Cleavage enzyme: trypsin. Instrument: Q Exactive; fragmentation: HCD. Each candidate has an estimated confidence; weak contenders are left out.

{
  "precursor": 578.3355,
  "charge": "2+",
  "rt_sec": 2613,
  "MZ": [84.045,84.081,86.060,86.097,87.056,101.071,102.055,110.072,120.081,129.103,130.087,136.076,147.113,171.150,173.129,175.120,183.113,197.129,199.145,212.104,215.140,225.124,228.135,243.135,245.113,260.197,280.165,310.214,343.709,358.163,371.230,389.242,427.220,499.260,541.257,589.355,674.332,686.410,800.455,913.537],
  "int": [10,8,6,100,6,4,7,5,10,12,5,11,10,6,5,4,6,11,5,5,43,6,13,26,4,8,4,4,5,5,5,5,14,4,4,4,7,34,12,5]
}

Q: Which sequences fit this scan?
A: ELINPSIEIK, near certain

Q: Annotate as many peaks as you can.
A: 84.05: Imm-E-H2O | 84.08: Imm-K-NH3 | 86.10: Imm-L/I | 87.06: Imm-N | 102.06: a1 | 129.10: y1-H2O | 130.09: y1-NH3 | 147.11: y1 | 212.10: int NP | 215.14: a2 | 225.12: b2-H2O | 228.14: int IN | 243.14: b2 | 260.20: y2 | 343.71: y6^2 | 371.23: y3-H2O | 389.24: y3 | 427.22: int PSIE | 589.36: y5 | 686.41: y6 | 800.46: y7 | 913.54: y8